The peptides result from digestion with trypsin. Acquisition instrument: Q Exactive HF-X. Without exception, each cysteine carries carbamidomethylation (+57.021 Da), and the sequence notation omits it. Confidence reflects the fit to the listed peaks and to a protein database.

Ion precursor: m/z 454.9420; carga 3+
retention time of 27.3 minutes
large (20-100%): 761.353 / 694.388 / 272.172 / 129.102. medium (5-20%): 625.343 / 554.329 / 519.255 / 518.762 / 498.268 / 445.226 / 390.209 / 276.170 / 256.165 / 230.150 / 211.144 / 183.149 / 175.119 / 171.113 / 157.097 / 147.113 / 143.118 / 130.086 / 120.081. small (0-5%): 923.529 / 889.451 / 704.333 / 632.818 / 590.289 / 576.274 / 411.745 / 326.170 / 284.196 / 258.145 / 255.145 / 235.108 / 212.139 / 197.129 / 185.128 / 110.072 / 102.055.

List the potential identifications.
GVVALTKPVPEPR
Estimated confidence: confident, 99%

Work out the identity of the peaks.
immonium E	102.055
a2	129.102
int. VA-CO	143.118
b2	157.097
int. VA	171.113
y1	175.119
int. AL	185.128
int. PV	197.129
int. TK-H2O	212.139
int. TK	230.150
y2-NH3	255.145
b3	256.165
y2	272.172
int. VAL	284.196
int. VPE	326.170
y7 2+	411.745
y4	498.268
y10 2+	554.329
y6	694.388
y8	923.529